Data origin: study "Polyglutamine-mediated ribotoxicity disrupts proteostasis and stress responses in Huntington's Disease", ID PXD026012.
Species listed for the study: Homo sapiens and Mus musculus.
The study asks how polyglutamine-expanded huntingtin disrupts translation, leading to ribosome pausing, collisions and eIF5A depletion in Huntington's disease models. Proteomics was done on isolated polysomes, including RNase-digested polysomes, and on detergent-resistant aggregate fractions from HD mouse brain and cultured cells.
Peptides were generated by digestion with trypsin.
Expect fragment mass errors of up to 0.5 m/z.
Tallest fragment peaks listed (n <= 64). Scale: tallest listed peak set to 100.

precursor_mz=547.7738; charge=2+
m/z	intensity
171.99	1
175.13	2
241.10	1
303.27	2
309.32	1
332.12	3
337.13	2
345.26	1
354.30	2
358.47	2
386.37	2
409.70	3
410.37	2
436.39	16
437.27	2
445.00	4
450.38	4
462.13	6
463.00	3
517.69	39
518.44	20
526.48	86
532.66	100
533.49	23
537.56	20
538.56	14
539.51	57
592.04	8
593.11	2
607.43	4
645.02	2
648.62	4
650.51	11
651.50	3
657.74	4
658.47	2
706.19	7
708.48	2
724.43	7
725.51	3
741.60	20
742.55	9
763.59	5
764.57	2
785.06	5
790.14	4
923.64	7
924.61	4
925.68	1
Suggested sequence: (+43.01)-QC(+57.02)LAEFKR
Confidence: fair, 70%
Neutral mass: 1093.533 Da
Identified fragments: y5 = 650.51, y7 = 923.64, y6 = 763.59, y3 = 450.38, y7 13C = 924.61, y5 13C = 651.50, b2 = 332.12, y6 13C = 764.57, y1 = 175.13